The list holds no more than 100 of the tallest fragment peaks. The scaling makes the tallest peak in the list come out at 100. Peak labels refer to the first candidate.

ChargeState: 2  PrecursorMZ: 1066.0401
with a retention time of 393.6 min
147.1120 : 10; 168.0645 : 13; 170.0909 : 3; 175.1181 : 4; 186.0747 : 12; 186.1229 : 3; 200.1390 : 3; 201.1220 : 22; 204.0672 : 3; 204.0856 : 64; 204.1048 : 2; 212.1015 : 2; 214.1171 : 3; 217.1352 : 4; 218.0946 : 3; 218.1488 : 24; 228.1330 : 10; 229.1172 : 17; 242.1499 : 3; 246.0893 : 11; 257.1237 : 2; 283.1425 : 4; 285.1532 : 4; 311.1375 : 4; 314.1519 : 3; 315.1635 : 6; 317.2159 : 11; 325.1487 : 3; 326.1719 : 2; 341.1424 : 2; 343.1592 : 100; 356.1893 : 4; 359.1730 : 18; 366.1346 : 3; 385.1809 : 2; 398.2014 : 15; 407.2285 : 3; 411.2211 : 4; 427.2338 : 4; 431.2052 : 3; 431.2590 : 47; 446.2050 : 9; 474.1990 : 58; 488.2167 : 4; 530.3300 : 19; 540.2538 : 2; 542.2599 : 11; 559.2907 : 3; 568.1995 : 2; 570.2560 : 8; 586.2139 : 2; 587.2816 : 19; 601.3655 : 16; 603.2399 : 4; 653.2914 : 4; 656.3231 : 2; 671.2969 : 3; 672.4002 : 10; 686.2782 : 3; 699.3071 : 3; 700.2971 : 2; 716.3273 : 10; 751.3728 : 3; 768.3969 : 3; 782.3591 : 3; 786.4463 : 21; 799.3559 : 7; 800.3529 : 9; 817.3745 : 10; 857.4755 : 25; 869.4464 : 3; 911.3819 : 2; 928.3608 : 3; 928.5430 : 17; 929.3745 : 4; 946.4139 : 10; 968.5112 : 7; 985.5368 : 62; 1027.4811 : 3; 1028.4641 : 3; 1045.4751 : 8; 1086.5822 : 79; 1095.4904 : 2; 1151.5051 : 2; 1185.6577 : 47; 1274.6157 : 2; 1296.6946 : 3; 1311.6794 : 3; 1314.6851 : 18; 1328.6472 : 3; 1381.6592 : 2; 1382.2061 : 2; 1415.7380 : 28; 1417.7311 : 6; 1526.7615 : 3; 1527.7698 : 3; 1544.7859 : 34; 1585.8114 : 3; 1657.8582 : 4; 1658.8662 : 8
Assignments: 147.1120 y1 | 186.1229 int VN-CO | 200.1390 y2-H2O | 201.1220 a2 | 214.1171 int VN | 218.0946 int NM-CO | 218.1488 y2 | 228.1330 int LN | 229.1172 b2 | 242.1499 int AAV | 246.0893 int NM | 257.1237 int AAN | 285.1532 int AVN | 315.1635 a3 | 317.2159 y3 | 325.1487 b3-H2O | 343.1592 b3 | 356.1893 int NAAV | 359.1730 int LNM | 431.2590 y4 | 446.2050 a4 | 474.1990 b4 | 488.2167 int NMIE | 530.3300 y5 | 559.2907 a5 | 570.2560 b5-NH3 | 587.2816 b5 | 601.3655 y6 | 672.4002 y7 | 699.3071 b6-NH3 | 716.3273 b6 | 786.4463 y8 | 799.3559 b7-H2O | 800.3529 b7-NH3 | 817.3745 b7 | 857.4755 y9 | 929.3745 b8-NH3 | 946.4139 b8 | 968.5112 y11-NH3 | 985.5368 y11 | 1027.4811 b9-H2O | 1028.4641 b9-NH3 | 1045.4751 b9 | 1086.5822 y12 | 1185.6577 y13 | 1296.6946 y14-H2O | 1314.6851 y14 | 1415.7380 y15 | 1526.7615 y16-H2O | 1527.7698 y16-NH3 | 1544.7859 y16 | 1657.8582 y17
First choice: DLNMIETEVTGAANAAVNVAK 0.99
Chemical formula: C89H151N25O33S
Theoretical neutral mass: 2130.0627 Da
Error: +1.4 ppm
Intensity explained: 76%
Source protein: Receptor expression-enhancing protein (TRIADDRAFT_37376, B3RSD9)
Order not shown by the fragments: D1-L2, G11-A12

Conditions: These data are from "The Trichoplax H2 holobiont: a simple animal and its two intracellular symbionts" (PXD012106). Sample origin: Trichoplax sp. H2. Experimental condition: material: whole animals. Peptides were generated by digestion with trypsin. Instrument: Q Exactive, HCD.